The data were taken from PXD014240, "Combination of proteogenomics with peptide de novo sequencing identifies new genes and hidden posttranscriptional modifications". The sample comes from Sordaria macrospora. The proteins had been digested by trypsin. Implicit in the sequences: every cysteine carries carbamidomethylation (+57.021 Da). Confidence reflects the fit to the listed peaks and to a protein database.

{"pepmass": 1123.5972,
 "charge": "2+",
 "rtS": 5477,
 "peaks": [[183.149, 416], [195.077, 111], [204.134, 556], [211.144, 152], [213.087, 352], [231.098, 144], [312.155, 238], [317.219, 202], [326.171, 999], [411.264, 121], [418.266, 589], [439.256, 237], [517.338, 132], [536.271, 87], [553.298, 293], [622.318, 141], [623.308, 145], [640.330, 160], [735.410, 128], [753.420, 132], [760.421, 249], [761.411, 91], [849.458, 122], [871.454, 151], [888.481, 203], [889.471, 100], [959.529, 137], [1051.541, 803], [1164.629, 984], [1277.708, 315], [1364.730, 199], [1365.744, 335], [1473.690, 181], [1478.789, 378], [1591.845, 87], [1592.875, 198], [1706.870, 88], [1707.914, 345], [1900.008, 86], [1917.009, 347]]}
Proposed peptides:
1. ETVPIDLNSILYQNEVTIGK	99%
Modified residues: none
Formula: C100H164N24O34
Matched intensity: 77%
Bond coverage: 13 of 19
Observed mass: 2245.180 Da
Termini: one end was not made by the enzyme
Residues the ladder does not order: E1-T2, P4-L7, N14-E15, G19-K20
Peak assignments:
| m/z | ion |
|---|---|
| 326.171 | internal PID |
| 1164.629 | y10 |
| 1051.541 | y9 |
| 418.266 | y4 |
| 204.134 | y2 |
| 183.149 | internal PI-CO |
| 1478.789 | y13 |
| 213.087 | b2-H2O |
| 1917.009 | y17 |
| 1277.708 | y11 |
| 553.298 | internal PIDLN |
| 760.421 | y7 |
| 312.155 | b3-H2O |
| 439.256 | internal PIDL |
| 888.481 | y8 |
| 317.219 | y3 |
| 1364.730 | y12 |
| 640.330 | internal PIDLNS |
| 211.144 | internal PI |
| 871.454 | y8-NH3 |
| 231.098 | b2 |
| 517.338 | y5 |
| 411.264 | internal TVPI |
| 1900.008 | y17-NH3 |